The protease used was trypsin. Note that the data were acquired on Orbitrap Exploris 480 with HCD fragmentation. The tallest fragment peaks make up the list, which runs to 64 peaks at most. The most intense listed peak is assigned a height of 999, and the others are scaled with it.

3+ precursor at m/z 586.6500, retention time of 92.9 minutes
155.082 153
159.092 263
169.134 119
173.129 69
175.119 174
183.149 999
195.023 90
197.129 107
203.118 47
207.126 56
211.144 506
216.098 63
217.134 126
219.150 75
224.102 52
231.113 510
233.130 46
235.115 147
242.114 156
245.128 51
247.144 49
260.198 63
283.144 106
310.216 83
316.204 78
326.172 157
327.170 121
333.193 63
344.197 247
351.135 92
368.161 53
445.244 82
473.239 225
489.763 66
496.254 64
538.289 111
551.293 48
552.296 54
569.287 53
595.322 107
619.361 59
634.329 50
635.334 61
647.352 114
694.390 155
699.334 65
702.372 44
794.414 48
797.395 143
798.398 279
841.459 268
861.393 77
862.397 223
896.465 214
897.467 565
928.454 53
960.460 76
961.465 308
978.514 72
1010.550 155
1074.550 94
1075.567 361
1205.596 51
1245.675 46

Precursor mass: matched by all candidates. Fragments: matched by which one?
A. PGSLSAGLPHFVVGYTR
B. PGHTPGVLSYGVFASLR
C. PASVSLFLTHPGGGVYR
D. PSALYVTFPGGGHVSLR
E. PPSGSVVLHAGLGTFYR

Answer: A, PGSLSAGLPHFVVGYTR. Matched b and y ions by option: 13 for A, 2 for B, 3 for C, 1 for D and 1 for E.

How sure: confident
Peaks accounted for: y1 at 175.119 | y4 at 496.254 | y5 at 595.322 | y6 at 694.390 | y7 at 841.459 | y8 at 978.514 | y8 2+ at 489.763 | y9 at 1075.567 | y9 2+ at 538.289 | y11 at 1245.675 | y13 2+ at 702.372 | b2 at 155.082 | b3 at 242.114 | b3-H2O at 224.102